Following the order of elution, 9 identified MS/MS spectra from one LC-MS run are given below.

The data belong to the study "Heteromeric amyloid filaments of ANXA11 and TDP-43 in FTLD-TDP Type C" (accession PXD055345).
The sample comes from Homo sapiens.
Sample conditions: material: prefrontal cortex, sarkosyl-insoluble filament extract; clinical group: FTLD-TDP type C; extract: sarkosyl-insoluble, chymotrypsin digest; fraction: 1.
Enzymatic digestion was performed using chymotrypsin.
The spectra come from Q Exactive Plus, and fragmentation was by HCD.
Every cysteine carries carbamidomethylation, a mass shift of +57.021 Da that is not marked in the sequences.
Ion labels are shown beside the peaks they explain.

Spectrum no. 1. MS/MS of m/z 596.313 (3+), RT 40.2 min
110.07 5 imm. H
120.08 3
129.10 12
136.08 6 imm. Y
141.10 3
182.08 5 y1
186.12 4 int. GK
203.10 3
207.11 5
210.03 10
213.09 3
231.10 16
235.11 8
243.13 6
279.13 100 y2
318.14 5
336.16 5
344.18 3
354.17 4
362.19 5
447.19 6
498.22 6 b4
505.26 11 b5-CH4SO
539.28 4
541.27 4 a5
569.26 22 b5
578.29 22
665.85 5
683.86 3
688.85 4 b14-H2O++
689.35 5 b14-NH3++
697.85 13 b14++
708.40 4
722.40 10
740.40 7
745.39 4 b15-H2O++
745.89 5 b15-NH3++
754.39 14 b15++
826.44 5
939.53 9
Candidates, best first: {"GRM[Oxidation]HAPGKGLSQSALPY with an M+1 precursor": "highly likely, 85%"}
Matched intensity: 55%; Protein's organism: Homo sapiens

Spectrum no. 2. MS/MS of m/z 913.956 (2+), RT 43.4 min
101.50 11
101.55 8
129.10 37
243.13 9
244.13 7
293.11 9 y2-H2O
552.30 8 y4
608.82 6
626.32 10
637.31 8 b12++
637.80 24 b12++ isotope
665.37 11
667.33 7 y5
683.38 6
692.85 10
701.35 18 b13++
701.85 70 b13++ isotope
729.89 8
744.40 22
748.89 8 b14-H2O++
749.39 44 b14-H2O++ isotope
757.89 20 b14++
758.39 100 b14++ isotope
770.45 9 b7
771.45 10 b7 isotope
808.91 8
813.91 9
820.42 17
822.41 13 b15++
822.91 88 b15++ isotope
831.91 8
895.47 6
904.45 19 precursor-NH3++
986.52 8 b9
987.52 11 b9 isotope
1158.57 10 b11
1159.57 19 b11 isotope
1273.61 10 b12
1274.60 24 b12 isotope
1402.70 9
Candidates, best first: {"GEKRVSISEGDDKIEY with an M+2 precursor": "highly likely, 90%"}
Matched intensity: 73%; Protein's organism: Homo sapiens

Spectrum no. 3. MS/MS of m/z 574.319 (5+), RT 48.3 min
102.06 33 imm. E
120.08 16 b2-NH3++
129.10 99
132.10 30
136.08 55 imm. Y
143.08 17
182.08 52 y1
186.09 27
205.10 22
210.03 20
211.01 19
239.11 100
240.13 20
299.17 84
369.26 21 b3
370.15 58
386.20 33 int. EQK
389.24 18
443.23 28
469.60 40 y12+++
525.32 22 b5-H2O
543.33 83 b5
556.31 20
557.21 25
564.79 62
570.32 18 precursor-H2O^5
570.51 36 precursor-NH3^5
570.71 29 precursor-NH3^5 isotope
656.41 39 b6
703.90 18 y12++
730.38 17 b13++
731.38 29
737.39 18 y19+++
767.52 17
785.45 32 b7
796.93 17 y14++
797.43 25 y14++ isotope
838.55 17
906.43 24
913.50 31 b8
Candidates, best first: {"RVISSIEQKTMADGNEKKLEKVKAY with an M+2 precursor": "highly likely, 90%"}
Matched intensity: 46%; Protein's organism: Homo sapiens

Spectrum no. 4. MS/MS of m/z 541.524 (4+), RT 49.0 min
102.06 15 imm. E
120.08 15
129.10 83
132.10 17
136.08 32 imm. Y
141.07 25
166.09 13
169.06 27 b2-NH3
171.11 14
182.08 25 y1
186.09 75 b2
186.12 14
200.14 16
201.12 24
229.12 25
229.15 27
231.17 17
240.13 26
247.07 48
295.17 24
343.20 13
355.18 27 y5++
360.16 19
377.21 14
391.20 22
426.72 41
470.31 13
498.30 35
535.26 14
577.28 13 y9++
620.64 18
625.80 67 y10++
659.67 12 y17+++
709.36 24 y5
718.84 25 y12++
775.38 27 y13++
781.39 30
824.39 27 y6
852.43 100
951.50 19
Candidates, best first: {"ANVEAKLGEPSEIDQRDKY with an M+1 precursor": "highly likely, 90%"}
Matched intensity: 35%; Protein's organism: Homo sapiens

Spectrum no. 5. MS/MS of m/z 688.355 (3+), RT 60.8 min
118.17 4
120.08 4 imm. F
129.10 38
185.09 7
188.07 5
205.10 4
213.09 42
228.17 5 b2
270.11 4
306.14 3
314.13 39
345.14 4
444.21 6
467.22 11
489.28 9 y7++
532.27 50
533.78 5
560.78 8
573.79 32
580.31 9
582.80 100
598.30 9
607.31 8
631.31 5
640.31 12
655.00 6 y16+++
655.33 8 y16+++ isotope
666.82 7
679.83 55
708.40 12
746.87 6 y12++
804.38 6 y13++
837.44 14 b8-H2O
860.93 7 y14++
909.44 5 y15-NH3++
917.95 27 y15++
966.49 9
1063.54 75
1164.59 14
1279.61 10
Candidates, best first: {"VKNLDDGIDDERLRKEF with an M+1 precursor": "highly likely, 90%"}
Matched intensity: 14%; Protein's organism: Homo sapiens

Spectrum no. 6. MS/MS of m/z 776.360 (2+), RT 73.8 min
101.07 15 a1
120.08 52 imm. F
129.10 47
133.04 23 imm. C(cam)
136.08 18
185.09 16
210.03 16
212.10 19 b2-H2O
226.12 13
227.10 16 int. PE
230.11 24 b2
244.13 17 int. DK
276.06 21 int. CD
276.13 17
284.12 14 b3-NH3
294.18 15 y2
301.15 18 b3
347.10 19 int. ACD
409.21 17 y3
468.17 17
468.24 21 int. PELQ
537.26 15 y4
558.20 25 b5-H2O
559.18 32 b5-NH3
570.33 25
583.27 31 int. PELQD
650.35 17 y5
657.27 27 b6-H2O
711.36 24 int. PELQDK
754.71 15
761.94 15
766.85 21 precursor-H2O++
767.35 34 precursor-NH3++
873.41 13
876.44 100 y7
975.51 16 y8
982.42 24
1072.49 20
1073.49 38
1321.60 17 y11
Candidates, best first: {"QTACDVPELQDKF with an M+1 precursor": "almost certain, 99%"}
Matched intensity: 69%; Protein's organism: Homo sapiens

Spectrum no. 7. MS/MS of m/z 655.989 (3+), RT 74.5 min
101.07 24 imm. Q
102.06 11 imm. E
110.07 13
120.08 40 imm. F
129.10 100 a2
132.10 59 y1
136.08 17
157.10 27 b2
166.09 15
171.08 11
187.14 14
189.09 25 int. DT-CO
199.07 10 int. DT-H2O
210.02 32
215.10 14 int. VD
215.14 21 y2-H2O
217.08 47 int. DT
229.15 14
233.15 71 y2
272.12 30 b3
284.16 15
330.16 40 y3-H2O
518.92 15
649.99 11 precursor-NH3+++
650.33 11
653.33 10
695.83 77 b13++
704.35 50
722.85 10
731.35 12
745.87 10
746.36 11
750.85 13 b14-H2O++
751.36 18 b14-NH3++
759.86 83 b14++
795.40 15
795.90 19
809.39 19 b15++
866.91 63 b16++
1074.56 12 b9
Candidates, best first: {"GVDFEKRIEGSGDQVDTL with an M+1 precursor": "highly likely, 90%"}
Matched intensity: 73%; Protein's organism: Homo sapiens

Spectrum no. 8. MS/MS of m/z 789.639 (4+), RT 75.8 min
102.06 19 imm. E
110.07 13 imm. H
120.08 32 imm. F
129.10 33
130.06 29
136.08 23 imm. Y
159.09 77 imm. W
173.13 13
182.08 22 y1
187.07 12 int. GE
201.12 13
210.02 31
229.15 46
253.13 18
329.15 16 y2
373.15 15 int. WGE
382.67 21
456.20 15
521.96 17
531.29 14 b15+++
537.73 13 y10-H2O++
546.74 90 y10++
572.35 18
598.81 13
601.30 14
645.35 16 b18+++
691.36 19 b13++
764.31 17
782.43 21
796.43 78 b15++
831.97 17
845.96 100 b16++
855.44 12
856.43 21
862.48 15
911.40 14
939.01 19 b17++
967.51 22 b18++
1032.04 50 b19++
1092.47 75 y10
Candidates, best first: {"ITKSGTRVDHQTGPIVWGEPGTN[Deamidated]GQHAFY with an M+1 precursor": "highly likely, 85%", "ITKSGTRVDHQTGPIVWGEPGTNGQ[Deamidated]HAFY with an M+1 precursor": "less likely, 5%"}
Matched intensity: 65%; Protein's organism: Homo sapiens

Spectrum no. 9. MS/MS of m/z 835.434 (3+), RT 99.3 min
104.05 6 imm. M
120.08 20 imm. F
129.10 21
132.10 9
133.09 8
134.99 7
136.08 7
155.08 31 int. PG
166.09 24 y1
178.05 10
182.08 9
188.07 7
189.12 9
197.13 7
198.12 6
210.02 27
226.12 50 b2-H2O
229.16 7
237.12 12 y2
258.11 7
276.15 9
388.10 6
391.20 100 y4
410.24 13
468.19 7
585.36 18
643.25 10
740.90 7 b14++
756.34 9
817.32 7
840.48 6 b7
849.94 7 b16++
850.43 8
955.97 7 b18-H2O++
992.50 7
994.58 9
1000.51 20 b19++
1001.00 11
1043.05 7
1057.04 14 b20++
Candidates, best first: {"KDVDRIIGLDQVAGMSETALPGAF with an M+1 precursor": "highly likely, 90%"}
Matched intensity: 54%; Protein's organism: Homo sapiens